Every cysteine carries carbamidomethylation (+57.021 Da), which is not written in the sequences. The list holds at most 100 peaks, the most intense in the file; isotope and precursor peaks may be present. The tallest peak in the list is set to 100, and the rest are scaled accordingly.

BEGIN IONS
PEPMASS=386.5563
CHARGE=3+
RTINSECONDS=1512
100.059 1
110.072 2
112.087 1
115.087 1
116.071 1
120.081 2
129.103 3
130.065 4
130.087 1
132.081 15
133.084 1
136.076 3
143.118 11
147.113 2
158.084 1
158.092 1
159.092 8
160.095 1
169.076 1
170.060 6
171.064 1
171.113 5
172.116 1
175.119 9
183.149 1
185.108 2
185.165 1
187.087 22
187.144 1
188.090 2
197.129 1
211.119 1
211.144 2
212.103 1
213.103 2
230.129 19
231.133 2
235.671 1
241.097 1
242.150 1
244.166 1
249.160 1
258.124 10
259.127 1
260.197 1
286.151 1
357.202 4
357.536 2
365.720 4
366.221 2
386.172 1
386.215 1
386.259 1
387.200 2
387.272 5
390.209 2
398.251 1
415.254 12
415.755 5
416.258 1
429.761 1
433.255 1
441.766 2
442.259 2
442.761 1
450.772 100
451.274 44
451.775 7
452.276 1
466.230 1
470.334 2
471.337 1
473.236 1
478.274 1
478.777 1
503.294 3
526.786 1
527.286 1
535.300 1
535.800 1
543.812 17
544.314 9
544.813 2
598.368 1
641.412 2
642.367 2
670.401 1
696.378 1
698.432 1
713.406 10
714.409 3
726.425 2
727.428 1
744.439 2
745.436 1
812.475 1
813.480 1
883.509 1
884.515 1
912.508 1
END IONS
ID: AWAVARLSQR (prob. 0.99)
Modified residues: none | Formula: C51H84N18O13 | Calculated monoisotopic mass: 1156.6465 Da | Error: +0.5 ppm | Matched intensity: 72% | Cleavages seen: 7 of 9 | From protein: Albumin (ALB, P02768) | Organism: Homo sapiens | Neutral mass: 1156.647 Da
Peaks accounted for: 450.772 -> y8^2; 451.274 -> y8^2 13C; 230.129 -> a2; 543.812 -> y9^2; 415.254 -> y7^2; 143.118 -> int AV-CO; 258.124 -> b2; 713.406 -> y6-NH3; 175.119 -> y1; 544.314 -> y9^2 13C; 159.092 -> Imm-W; 451.775 -> y8^2 13C2; 415.755 -> y7^2 13C; 171.113 -> int AV; 365.720 -> y6^2; 503.294 -> y4; 714.409 -> y6-NH3 13C; 442.259 -> y8-NH3^2; 642.367 -> y5-NH3; 544.813 -> y9^2 13C2; 390.209 -> y3; 231.133 -> a2 13C; 366.221 -> y6^2 13C; 441.766 -> y8-H2O^2; 812.475 -> y7-NH3; 259.127 -> b2 13C; 112.087 -> Imm-R-NH3; 158.092 -> y1-NH3; 442.761 -> y8-NH3^2 13C; 398.251 -> int AVAR; 452.276 -> y8^2 13C3; 535.300 -> y9-NH3^2; 416.258 -> y7^2 13C2; 883.509 -> y8-NH3; 535.800 -> y9-NH3^2 13C; 286.151 -> y2-NH3; 160.095 -> Imm-W 13C; 172.116 -> int AV 13C; 884.515 -> y8-NH3 13C; 813.480 -> y7-NH3 13C; 242.150 -> int AVA

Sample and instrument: The sample material stems from Homo sapiens. Sample conditions: material: blood plasma; clinical group: obesity; extract: undepleted plasma digest. For digestion, trypsin was used. The data were collected using HCD fragmentation.